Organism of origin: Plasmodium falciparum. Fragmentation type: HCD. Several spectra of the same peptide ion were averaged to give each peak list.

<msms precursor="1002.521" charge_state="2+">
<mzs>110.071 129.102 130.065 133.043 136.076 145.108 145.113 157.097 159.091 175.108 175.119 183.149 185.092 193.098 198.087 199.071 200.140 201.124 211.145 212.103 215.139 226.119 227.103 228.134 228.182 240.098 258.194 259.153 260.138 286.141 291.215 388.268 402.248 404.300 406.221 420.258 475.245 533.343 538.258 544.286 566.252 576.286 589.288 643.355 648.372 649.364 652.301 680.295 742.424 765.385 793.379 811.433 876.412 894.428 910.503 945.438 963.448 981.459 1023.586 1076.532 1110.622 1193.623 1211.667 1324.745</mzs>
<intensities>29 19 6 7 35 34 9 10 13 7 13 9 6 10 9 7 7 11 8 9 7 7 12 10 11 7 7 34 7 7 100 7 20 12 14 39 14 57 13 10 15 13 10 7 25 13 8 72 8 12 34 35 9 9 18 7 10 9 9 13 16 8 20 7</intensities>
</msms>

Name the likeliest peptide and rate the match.
[iTRAQ4plex]-NFC[Carbamidomethyl]NITSLVYDIEK[iTRAQ4plex]
Confidence: confident

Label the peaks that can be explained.
291.215 (y1), 420.258 (y2), 533.343 (y3), 648.372 (y4), 811.433 (y5), 910.503 (y6), 1023.586 (y7), 1110.622 (y8), 1211.667 (y9), 1324.745 (y10), 259.153 (b1), 406.221 (b2), 566.252 (b3), 680.295 (b4), 793.379 (b5), 894.428 (b6), 981.459 (b7), 1193.623 (b9), 402.248 (y2-H2O), 876.412 (b6-H2O), 963.448 (b7-H2O), 1076.532 (b8-H2O), 538.258 (a3), 652.301 (a4), 765.385 (a5), 200.140 (int(NI-CO)), 201.124 (int(SL)), 215.139 (int(IT)), 228.134 (int(NI)), 133.043 (immonium C(cam)), 136.076 (immonium Y), 145.108 (whole tag), 649.364 (y4 iso1)

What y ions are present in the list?
y1, y2, y3, y4, y5, y6, y7, y8, y9 and y10.